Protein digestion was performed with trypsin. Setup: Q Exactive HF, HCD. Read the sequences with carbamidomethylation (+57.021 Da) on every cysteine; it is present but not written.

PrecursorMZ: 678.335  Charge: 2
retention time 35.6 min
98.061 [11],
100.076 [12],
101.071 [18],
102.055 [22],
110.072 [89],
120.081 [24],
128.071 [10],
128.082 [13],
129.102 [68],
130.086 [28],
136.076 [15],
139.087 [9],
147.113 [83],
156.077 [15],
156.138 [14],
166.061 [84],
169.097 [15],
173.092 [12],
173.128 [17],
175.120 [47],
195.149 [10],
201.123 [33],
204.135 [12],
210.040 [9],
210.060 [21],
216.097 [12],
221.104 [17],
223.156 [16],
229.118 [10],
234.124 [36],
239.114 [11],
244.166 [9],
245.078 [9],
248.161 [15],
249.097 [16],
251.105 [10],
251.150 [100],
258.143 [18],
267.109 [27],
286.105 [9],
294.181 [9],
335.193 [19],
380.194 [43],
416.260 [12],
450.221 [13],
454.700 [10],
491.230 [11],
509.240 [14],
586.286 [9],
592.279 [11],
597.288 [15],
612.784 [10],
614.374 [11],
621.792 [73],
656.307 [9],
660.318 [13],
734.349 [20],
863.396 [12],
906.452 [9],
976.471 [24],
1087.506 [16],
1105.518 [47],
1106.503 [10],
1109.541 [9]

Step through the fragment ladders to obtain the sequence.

The uncharged mass of the precursor at m/z 678.335 (2+) is 1354.655 Da.

y series | from C-terminus | start H2O + H+ (19.018):
y1 147.113: +128.095 = K
y2 248.161: +101.048 = T
y3 335.193: +87.032 = S
y4 450.221: +115.028 = D
y5 597.288: +147.067 = F
y6 734.349: +137.061 = H
y7 863.396: +129.047 = E
y8 976.471: +113.075 = L/I
y9 1105.518: +129.047 = E
Whole peptide (MH+) minus the last y ion: 250.14 = tentatively H + L/I, order unknown

b ions read from the N-terminal end; the starting point is a proton (1.007):
b2 251.150: +250.143 = tentatively H + L/I, order unknown
b3 380.194: +129.044 = E
b ion 906.452: +526.258 = residues left unassigned

That gives {250.143}ELEHFDSTK; these steps do not settle the rest. Each L may be isoleucine.

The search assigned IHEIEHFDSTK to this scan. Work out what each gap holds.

The gap of 250.143 is IH, calculated 250.143.
The peptide's calculated mass is 1354.652 Da.

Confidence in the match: very strong
Assignments:
- 251.15: b2
- 110.07: immonium H
- 147.11: y1
- 621.79: y10++
- 129.10: y1-H2O
- 1105.52: y9
- 380.19: b3
- 130.09: y1-NH3
- 267.11: HE internal
- 976.47: y8
- 120.08: immonium F
- 102.06: immonium E
- 734.35: y6
- 335.19: y3
- 223.16: a2
- 1087.51: y9-H2O
- 249.10: HE-H2O internal
- 597.29: y5
- 248.16: y2
- 509.24: HEIE internal
- 450.22: y4
- 863.40: y7
- 239.11: HE-CO internal
- 612.78: y10-H2O++
- 906.45: b7